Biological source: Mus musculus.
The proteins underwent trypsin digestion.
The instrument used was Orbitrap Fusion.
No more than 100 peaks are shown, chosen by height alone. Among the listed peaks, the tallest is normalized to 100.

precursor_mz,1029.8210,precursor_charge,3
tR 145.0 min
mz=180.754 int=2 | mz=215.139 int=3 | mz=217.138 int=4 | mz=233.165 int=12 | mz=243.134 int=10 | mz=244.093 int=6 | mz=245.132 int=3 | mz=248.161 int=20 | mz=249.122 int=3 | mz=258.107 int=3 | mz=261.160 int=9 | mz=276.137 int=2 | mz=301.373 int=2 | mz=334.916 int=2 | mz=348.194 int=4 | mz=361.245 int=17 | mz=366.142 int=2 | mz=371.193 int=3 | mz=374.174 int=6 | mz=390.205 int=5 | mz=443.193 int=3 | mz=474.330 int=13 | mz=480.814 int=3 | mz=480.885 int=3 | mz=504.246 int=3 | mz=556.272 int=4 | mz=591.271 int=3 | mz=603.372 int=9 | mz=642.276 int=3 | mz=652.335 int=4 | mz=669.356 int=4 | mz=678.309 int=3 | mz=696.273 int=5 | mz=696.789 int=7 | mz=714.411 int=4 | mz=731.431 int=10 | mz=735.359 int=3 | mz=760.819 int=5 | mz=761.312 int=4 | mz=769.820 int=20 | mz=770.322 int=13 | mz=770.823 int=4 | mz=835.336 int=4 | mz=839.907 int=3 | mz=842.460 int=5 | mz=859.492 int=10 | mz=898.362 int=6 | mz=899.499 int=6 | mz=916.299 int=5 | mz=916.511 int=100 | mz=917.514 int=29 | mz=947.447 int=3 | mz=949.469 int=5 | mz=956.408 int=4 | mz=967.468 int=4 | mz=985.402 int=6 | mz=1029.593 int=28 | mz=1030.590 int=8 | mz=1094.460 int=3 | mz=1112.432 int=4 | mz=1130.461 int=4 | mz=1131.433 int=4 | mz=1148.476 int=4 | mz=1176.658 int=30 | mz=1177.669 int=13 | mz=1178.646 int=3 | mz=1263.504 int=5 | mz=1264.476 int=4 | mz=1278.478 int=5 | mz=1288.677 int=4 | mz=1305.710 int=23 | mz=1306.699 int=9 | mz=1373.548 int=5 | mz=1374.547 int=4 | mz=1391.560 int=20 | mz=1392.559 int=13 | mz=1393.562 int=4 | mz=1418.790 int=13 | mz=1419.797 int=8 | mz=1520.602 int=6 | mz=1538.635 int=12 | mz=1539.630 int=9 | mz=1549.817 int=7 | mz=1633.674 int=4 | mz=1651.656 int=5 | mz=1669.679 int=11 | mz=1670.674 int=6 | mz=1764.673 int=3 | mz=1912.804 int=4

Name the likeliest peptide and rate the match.
FLSSSSSSDSYDQFMLEFLGQQELLTK (99%)

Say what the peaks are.
LT internal = 215.139, ML-CO internal = 217.138, a2 = 233.165, LE internal = 243.134, DQ internal = 244.093, ML internal = 245.132, y2 = 248.161, QE internal = 258.107, b2 = 261.160, QF internal = 276.137, b3 = 348.194, y3 = 361.245, QEL internal = 371.193, MLE internal = 374.174, LEF internal = 390.205, GQQE internal = 443.193, y4 = 474.330, b5-H2O = 504.246, y5 = 603.372, b7-H2O = 678.309, y6-NH3 = 714.411, y6 = 731.431, y7-NH3 = 842.460, y7 = 859.492, y8 = 916.511, y8 isotope = 917.514, b10 = 985.402, b11-H2O = 1130.461, b11 = 1148.476, y10 = 1176.658, y10 isotope = 1177.669, b12 = 1263.504, y11-NH3 = 1288.677, y11 = 1305.710, y11 isotope = 1306.699, b13-H2O = 1373.548, b13-H2O isotope = 1374.547, b13 = 1391.560, b13 isotope = 1392.559, b13 2nd isotope = 1393.562, y12 = 1418.790, y12 isotope = 1419.797, b14 = 1538.635, b14 isotope = 1539.630, y13 = 1549.817, b15-H2O = 1651.656, b15 = 1669.679, b15 isotope = 1670.674

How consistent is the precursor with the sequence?
By calculation the m/z is 1029.8216, which means an error of -0.6 ppm.

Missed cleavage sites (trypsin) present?
The peptide contains none.

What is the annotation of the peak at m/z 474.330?
The peak at m/z 474.330 is y4: the last 4 residues (LLTK), charge 1+.

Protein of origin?
Prolactin-7A1 (Prl7a1, O54830), residues 83 to 109.